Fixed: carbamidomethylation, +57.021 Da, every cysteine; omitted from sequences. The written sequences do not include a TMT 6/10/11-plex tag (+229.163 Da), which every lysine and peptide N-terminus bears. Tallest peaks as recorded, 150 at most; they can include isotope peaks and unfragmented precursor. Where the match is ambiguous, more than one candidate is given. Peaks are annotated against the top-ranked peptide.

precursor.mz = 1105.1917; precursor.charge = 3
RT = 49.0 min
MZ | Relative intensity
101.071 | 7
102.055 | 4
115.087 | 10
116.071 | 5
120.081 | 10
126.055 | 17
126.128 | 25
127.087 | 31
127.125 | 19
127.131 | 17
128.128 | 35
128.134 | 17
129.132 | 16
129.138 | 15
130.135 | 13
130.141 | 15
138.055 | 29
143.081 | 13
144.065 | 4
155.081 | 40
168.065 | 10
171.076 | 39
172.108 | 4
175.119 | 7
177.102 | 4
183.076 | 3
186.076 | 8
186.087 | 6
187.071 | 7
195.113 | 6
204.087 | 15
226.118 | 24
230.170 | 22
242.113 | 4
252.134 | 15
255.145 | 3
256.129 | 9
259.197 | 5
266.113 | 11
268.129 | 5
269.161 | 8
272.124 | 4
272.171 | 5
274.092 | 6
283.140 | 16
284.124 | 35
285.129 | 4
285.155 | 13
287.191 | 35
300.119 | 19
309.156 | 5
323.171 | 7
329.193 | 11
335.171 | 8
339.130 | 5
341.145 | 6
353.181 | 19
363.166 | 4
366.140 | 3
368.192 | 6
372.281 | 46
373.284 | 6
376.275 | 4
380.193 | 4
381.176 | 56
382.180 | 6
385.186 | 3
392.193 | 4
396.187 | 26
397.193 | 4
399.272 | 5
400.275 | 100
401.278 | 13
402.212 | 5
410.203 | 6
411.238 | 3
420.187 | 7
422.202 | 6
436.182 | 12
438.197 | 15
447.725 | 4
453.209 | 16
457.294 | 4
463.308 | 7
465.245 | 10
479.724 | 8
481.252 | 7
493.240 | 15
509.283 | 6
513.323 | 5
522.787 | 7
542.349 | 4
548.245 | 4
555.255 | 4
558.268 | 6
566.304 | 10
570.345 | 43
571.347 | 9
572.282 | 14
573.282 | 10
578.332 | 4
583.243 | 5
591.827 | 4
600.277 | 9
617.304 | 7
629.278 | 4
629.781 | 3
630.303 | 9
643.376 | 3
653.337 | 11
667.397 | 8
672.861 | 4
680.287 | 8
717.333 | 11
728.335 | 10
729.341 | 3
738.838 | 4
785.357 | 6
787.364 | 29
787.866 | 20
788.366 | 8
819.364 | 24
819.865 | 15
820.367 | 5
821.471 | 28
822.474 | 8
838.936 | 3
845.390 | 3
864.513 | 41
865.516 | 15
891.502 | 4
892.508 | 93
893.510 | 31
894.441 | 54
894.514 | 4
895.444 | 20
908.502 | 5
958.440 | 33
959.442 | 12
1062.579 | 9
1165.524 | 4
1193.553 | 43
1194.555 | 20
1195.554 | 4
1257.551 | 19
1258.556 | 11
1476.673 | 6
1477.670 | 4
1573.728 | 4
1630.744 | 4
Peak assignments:
ion	m/z
y1 +R	175.119
y2 +P	272.171
y3 +G	329.193
y6 +GPM[Oxidation]	630.303
y7 +S	717.333
y9 +GA	845.390
y10 +P[Oxidation]	958.440
y10²⁺	479.724
y13 +P[Oxidation]GE	1257.551
y13²⁺	629.278
y17²⁺	819.364
b1 +G	287.191
b2 +L	400.275
b3 +P[Oxidation]	513.323
b4 +G	570.345
b5 +P	667.397
b7 +PG	821.471
b8 +A	892.508
b10 +P[Oxidation]G	1062.579
y2-NH3	255.145
y5-CH4SO	509.283
y6-CH4SO	566.304
y7-CH4SO	653.337
y10-CH4SO	894.441
y10-CH4SO²⁺	447.725
y13-CH4SO	1193.553
y16-CH4SO	1476.673
y17-CH4SO	1573.728
y17-CH4SO²⁺	787.364
y18-CH4SO	1630.744
a1	259.197
a2	372.281
a4	542.349
a8	864.513
internal PGA	226.118
internal GAP[Oxidation]	242.113
internal GPP	252.134
internal PGE-H2O	266.113
internal P[Oxidation]GP	268.129
internal GPQ	283.140
internal PGE	284.124
internal GEP[Oxidation]	300.119
internal GPPG	309.156
internal PPGA	323.171
internal QGPP	380.193
internal PPGE	381.176
internal P[Oxidation]GPQ	396.187
internal P[Oxidation]GPPG	422.202
internal P[Oxidation]GPQG	453.209
internal P[Oxidation]GPPGA	493.240
internal PQGFQ	558.268
internal P[Oxidation]GPQGF	600.277
imm(Q)	101.071
imm(E)	102.055
imm(F)	120.081
intact tag	230.170
tag reporter	126.128
tag reporter	127.125
tag reporter	127.131
tag reporter	128.128
tag reporter	128.134
tag reporter	129.132
tag reporter	129.138
tag reporter	130.135
tag reporter	130.141
internal PGE isotope	285.129
a2 isotope	373.284
internal PPGE isotope	382.180
internal P[Oxidation]GPQ isotope	397.193
b2 isotope	401.278
b4 isotope	571.347
y13²⁺ isotope	629.781
y17-CH4SO²⁺ isotope	787.866
y17-CH4SO²⁺ 2nd isotope	788.366
y17²⁺ isotope	819.865
y17²⁺ 2nd isotope	820.367
b7 isotope	822.474
a8 isotope	865.516
b8 isotope	893.510
b8 2nd isotope	894.514
y10-CH4SO isotope	895.444
y10 isotope	959.442
y13-CH4SO isotope	1194.555
y13-CH4SO 2nd isotope	1195.554
y13 isotope	1258.556
y16-CH4SO isotope	1477.670
Potential peptides:
* GLP[Oxidation]GPPGAP[Oxidation]GPQGFQGPPGEP[Oxidation]GEP[Oxidation]GASGPM[Oxidation]GPR [likely, 65%]
* GLP[Oxidation]GPPGAP[Oxidation]GPQGFQGPPGEP[Oxidation]GEP[Oxidation]GASGP[Oxidation]MGPR [unlikely, 10%]
The doubt is over which residue is modified.
Precursor neutral mass: 3312.553 Da

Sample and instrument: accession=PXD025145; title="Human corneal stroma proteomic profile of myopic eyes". The biological source of the sample is Homo sapiens. Conditions of this sample: run type: fraction series; material: corneal stroma tissue (surgical lenticule); clinical group: myopia; tmt channels: low myopia (3 pools) and high myopia (3 pools); fraction: fraction 5. The proteins had been digested by trypsin. Instrument: Q Exactive; fragmentation: HCD.